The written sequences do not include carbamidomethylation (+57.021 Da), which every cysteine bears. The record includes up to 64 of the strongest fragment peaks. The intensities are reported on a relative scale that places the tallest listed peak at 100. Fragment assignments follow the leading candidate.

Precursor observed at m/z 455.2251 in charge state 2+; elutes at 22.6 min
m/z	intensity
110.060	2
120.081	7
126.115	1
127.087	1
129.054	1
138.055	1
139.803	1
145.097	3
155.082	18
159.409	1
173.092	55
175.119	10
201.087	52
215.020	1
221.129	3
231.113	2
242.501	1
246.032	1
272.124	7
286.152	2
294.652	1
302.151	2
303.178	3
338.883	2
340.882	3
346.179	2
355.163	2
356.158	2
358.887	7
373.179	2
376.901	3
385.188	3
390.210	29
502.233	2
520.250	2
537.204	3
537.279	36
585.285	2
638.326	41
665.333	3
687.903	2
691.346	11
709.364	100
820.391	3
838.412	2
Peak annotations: y1 175.119 | y2 303.178 | y3 390.210 | y4 537.279 | y5 638.326 | y6 709.364 | y7 838.412 | b2 201.087 | b3 272.124 | y2-NH3 286.152 | y3-NH3 373.179 | y6-H2O++ 346.179 | y7-H2O 820.391 | b4-H2O 355.163 | b5-H2O 502.233 | a2 173.092 | F immonium 120.081
Call: AEATFSQR
Assignment confidence: 0.99
Other candidates: nothing close
PTMs: none
Chemical formula: C38H60N12O14
Species: Homo sapiens

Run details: Sample from Homo sapiens. Fragment ions were generated by HCD.